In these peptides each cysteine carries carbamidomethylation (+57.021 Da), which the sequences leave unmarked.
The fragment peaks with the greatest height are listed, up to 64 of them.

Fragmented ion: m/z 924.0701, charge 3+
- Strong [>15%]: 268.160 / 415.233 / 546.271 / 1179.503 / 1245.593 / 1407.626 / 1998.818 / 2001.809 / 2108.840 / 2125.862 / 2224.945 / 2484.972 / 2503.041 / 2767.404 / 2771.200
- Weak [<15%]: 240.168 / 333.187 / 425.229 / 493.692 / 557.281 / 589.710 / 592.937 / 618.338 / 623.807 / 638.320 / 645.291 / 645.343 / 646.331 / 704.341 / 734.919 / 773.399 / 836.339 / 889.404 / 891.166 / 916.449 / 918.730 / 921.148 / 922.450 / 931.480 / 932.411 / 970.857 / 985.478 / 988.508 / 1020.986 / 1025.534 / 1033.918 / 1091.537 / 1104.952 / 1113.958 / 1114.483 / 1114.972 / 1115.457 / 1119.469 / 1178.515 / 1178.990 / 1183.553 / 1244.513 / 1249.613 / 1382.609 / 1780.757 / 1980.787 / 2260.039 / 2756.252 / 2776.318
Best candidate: (+26)-LQFMVQGCENMCPSMNLFSHGTR
Estimated confidence: favoured
Alternatives: none
Marked peaks:
y3 333.187
y5 557.281
y6 704.341
y8 931.480
y11^2 623.807
y15 1780.757
y18 2125.862
y19 2224.945
y20^2 1178.515
y21 2503.041
b3 415.233
b4 546.271
b5 645.343
b6 773.399
y17-17 1980.787
y18-17 2108.840
a2 240.168

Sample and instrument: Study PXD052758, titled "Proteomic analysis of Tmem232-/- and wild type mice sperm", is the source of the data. The sample was sourced from Mus musculus. Enzymatic digestion was performed using trypsin. Spectra from timsTOF Pro. Processing: isotope clusters collapsed and converted to charge 1; other peaks left as measured.